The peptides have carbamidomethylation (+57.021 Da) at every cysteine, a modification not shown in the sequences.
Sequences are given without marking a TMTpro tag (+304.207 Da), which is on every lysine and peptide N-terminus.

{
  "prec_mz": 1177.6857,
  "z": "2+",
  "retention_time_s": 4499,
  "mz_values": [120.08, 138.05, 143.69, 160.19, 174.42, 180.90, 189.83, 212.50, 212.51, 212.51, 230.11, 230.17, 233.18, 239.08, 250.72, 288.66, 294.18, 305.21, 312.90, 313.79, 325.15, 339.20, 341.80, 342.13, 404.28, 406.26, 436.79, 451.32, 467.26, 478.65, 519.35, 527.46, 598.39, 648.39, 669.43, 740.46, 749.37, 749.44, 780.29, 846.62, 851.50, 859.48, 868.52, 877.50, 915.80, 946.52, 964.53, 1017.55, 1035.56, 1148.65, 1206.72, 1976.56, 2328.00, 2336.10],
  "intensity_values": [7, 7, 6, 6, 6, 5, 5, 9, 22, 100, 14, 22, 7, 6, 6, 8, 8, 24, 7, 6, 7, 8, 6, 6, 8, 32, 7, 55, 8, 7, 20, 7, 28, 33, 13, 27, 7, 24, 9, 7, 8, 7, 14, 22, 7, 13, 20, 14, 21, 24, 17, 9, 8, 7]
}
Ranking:
1. TLETQSALGPALQAAFK	confident, 99%
Mods: only the fixed ones | Molecular formula: C94[13C]14H178N22[15N]4O31 | Matched intensity: 56% | Cleavages seen: 13 of 16 | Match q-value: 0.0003 | From protein: SEC24 homolog A, COPII coat complex component (Sec24a, D3ZZA8) | Residues: 605-621 | Stretches of unproven order: G9-L12
Fragment annotation: 120.08 (immonium F) | 230.11 (internal TQ) | 305.21 (whole tag) | 339.20 (internal ALGP) | 406.26 (b1) | 451.32 (y1) | 519.35 (b2) | 598.39 (y2) | 648.39 (b3) | 669.43 (y3) | 740.46 (y4) | 749.44 (b4) | 851.50 (y5-NH3) | 859.48 (b5-H2O) | 868.52 (y5) | 877.50 (b5) | 946.52 (b6-H2O) | 964.53 (b6) | 1017.55 (b7-H2O) | 1035.56 (b7) | 1148.65 (b8) | 1206.72 (y9)

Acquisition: The sample originates from Rattus norvegicus. Proteolytic enzyme: trypsin. Spectra were recorded on Orbitrap Fusion using HCD fragmentation.